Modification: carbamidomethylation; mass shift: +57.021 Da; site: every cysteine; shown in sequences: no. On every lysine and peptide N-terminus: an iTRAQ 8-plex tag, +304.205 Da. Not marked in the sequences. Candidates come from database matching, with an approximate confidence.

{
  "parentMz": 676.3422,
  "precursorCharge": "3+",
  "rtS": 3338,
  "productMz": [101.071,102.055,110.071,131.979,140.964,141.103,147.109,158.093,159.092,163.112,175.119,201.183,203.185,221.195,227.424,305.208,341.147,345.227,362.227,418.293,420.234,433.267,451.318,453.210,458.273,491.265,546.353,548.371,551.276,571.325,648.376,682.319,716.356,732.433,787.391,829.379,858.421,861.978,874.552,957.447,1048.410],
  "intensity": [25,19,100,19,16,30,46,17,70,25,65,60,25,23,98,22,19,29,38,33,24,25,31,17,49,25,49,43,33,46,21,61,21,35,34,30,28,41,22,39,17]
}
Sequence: N(deam)MMFQVLAAEEPSVR
Conf.: 0.99
Other contenders: -
PTMs: deamidation on N1 | Chemical formula: C81[13C]7H143N22[15N]O27S2 | Precursor error: -6.0 ppm | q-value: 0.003 | Protein: Sepiapterin reductase (SPR, A0A452FWA7) | Location: 184-198 | Organism: Capra hircus | Precursor neutral mass: 2026.005 Da
Annotated peaks: y1 = 175.12, y4 = 458.27, y6 = 716.36, y7 = 787.39, y8 = 858.42, b1 = 420.23, b2 = 551.28, b3 = 682.32, b4 = 829.38, b5 = 957.45, y1-17 = 158.09, immonium Q = 101.07, immonium E = 102.06

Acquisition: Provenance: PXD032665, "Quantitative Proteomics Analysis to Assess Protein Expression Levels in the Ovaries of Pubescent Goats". organism=Capra hircus. Experimental condition: strain: Anhui white goat; material: ovary; itraq mix: prepubertal and pubertal ovaries. Protein cleavage by trypsin. The peptides were measured on Q Exactive HF.